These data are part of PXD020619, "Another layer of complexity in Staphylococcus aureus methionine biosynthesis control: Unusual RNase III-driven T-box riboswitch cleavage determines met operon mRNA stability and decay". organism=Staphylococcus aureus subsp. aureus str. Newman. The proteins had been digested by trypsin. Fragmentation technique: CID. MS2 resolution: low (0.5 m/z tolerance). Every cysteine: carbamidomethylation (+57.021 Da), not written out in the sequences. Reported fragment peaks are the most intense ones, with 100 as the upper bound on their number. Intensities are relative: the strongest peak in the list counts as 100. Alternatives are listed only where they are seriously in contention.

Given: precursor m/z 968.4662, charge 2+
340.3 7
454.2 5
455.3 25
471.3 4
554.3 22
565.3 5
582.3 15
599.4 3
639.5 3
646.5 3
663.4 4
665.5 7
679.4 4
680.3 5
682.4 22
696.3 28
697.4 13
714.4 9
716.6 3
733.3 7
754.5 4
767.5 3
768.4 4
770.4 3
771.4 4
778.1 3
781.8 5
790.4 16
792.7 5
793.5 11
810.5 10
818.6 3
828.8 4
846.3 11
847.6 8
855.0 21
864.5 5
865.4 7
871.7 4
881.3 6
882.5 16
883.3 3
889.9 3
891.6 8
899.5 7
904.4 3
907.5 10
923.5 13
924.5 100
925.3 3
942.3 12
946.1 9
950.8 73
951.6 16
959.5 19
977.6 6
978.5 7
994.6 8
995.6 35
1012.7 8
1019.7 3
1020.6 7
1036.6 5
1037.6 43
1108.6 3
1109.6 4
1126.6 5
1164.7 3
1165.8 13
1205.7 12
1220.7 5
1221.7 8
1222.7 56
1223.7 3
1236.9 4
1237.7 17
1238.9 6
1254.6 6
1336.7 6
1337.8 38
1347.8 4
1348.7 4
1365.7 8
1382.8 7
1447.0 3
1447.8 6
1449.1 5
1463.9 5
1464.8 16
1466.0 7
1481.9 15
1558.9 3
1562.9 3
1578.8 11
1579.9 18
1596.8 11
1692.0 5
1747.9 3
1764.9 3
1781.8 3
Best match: QVENQDGQINQQVDNAK(+8) (0.99)
Mods: a heavy SILAC label on K17 | Formula: C71[13C]6H126N24[15N]2O32 | Share of listed intensity explained: 67% | Bond coverage: 14 of 16 | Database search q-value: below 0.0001 | Stretches of unproven order: Q1-V2, N15-A16
What each peak is: 455.3: y4, 554.3: y5 +V, 682.4: y6 +Q, 810.5: y7 +Q, 924.5: y8 +N, 1037.6: y9 +I, 1165.8: y10 +Q, 1222.7: y11 +G, 1337.8: y12 +D, 1579.9: y14 +NQ, 790.4: y14^2+, 855.0: y15^2+ +E, 471.3: b4, 599.4: b5 +Q, 714.4: b6 +D, 771.4: b7 +G, 899.5: b8 +Q, 1012.7: b9 +I, 1126.6: b10 +N, 1254.6: b11 +Q, 1382.8: b12 +Q, 1481.9: b13 +V, 1596.8: b14 +D, 1781.8: b16 +NA, 665.5: y6-NH3, 793.5: y7-NH3, 907.5: y8-NH3, 1019.7: y9-H2O, 1020.6: y9-NH3, 1205.7: y11-NH3, 1447.8: y13-H2O, 1562.9: y14-NH3, 454.2: b4-NH3, 582.3: b5-NH3, 696.3: b6-H2O, 754.5: b7-NH3, 882.5: b8-NH3, 994.6: b9-H2O, 995.6: b9-NH3, 1108.6: b10-H2O, 1109.6: b10-NH3, 1237.7: b11-NH3, 1365.7: b12-NH3, 1464.8: b13-NH3, 1578.8: b14-H2O, 1764.9: b16-NH3, 959.5: precursor-H2O^2+, 1223.7: y11 M+1